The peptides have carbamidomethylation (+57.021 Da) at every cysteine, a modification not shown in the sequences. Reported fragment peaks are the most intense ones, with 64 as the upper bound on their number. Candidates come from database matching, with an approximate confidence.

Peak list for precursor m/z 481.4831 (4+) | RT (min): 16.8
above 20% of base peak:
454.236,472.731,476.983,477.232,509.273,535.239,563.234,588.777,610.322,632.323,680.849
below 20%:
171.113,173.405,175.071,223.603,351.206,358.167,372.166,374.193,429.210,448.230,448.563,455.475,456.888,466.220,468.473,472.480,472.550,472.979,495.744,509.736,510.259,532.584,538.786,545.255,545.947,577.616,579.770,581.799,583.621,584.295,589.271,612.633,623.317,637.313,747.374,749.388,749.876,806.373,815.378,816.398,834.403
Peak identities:
| m/z | ion |
|---|---|
| 351.206 | y3 |
| 509.273 | y5 |
| 610.322 | y6 |
| 747.374 | y7 |
| 374.193 | y7 2+ |
| 834.403 | y8 |
| 581.799 | y12 2+ |
| 632.323 | y13 2+ |
| 680.849 | y14 2+ |
| 454.236 | y14 3+ |
| 749.388 | y15 2+ |
| 583.621 | y17 3+ |
| 612.633 | y18 3+ |
| 175.071 | b2 |
| 563.234 | b5 |
| 509.736 | b10 2+ |
| 545.255 | b11 2+ |
| 588.777 | b12 2+ |
| 815.378 | b17 2+ |
| 816.398 | y8-H2O |
| 623.317 | y13-H2O 2+ |
| 372.166 | b7-H2O 2+ |
| 579.770 | b12-H2O 2+ |
| 806.373 | b17-H2O 2+ |
| 535.239 | a5 |
| 476.983 | prec-H2O 4+ |
| 477.232 | prec-NH3 4+ |
| 171.113 | internal GL |
Possible sequences:
1. SSNHHPTSGLASHTSAGFK: 0.99
Cleavages seen: 13 of 18; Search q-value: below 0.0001; Protein match: tRNA N6-adenosine threonylcarbamoyltransferase (tsaD, A0A0D8FXS1); Species: Ferrimicrobium acidiphilum; Observed mass: 1921.903 Da; Residues whose order the peaks leave open: N3-H4, S8-L10, S15-A16, F18-K19

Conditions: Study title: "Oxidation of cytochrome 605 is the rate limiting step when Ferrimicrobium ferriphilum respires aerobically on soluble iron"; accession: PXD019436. The sample analysed here came from Ferrimicrobium acidiphilum DSM 19497. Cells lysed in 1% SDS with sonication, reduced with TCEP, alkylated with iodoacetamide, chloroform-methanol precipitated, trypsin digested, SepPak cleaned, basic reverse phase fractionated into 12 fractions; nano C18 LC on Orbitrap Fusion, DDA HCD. For digestion, trypsin was used. Which instrument and fragmentation? Orbitrap Fusion and HCD.